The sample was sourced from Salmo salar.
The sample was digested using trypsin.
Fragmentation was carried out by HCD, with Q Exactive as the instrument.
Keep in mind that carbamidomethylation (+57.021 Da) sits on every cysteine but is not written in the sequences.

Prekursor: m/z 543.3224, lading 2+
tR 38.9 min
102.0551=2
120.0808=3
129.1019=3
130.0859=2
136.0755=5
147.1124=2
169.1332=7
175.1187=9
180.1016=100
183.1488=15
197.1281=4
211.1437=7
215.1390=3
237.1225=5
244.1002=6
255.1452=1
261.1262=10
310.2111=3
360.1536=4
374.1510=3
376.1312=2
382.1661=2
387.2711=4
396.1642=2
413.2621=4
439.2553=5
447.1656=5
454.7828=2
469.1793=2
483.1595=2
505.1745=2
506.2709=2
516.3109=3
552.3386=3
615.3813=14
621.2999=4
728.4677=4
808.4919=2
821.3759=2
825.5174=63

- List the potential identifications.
  #1 LM(ox)PIVEIVR	99%

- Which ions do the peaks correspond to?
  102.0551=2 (immonium E)
120.0808=3 (unknown)
129.1019=3 (unknown)
130.0859=2 (unknown)
136.0755=5 (unknown)
147.1124=2 (unknown)
169.1332=7 (unknown)
175.1187=9 (y1)
180.1016=100 (unknown)
183.1488=15 (unknown)
197.1281=4 (b2-CH4SO)
211.1437=7 (unknown)
215.1390=3 (unknown)
237.1225=5 (unknown)
244.1002=6 (unknown)
255.1452=1 (unknown)
261.1262=10 (b2)
310.2111=3 (internal-PIV)
360.1536=4 (unknown)
374.1510=3 (unknown)
376.1312=2 (unknown)
382.1661=2 (unknown)
387.2711=4 (y3)
396.1642=2 (unknown)
413.2621=4 (y7²⁺)
439.2553=5 (internal-PIVE)
447.1656=5 (unknown)
454.7828=2 (unknown)
469.1793=2 (unknown)
483.1595=2 (unknown)
505.1745=2 (unknown)
506.2709=2 (unknown)
516.3109=3 (y4)
552.3386=3 (internal-PIVEI)
615.3813=14 (y5)
621.2999=4 (unknown)
728.4677=4 (y6)
808.4919=2 (y7-NH3)
821.3759=2 (unknown)
825.5174=63 (y7)